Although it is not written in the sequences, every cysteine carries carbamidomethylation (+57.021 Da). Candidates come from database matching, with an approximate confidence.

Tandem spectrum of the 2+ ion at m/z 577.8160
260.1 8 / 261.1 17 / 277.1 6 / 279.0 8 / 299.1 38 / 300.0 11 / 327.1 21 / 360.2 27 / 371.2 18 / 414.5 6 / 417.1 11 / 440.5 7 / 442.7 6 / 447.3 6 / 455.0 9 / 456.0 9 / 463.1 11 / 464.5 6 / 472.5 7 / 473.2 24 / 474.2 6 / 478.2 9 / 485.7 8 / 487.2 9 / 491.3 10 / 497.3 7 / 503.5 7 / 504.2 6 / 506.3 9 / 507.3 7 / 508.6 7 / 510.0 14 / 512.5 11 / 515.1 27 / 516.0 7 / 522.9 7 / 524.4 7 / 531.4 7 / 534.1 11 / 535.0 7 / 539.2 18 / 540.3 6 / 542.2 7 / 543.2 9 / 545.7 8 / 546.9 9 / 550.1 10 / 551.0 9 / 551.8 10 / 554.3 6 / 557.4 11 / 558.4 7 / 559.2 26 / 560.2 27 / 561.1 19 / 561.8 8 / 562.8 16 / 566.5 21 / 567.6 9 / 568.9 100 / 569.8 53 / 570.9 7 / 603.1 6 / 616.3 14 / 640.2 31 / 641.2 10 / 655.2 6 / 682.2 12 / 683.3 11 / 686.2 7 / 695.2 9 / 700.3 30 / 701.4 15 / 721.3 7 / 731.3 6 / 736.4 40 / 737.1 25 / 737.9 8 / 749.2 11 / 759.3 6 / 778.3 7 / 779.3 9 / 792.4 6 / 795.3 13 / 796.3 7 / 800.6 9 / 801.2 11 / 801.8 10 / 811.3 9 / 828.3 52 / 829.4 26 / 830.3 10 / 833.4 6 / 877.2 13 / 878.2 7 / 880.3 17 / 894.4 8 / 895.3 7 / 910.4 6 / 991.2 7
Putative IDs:
1. YYQNLLVNK (0.99)
PTMs: none; Error: +3.7 ppm; Bond coverage: 5 of 8; Order not fixed by the main ion series: N4-L5, N8-K9
Fragment matches:
mz,ion
261.1,y2 +NK
360.2,y3 +V
473.2,y4 +L
700.3,y6 +NL
828.3,y7 +Q
327.1,b2 +YY
682.2,b5 +QNL
795.3,b6 +L
894.4,b7 +V
778.3,b6-NH3
299.1,a2
568.9,parent-H2O++
474.2,y4 13C
701.4,y6 13C
796.3,b6 13C
829.4,y7 13C

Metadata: The protease here was trypsin. Tandem mass spectra were obtained by CID. The fragment scans are low resolution (about ±0.5 m/z).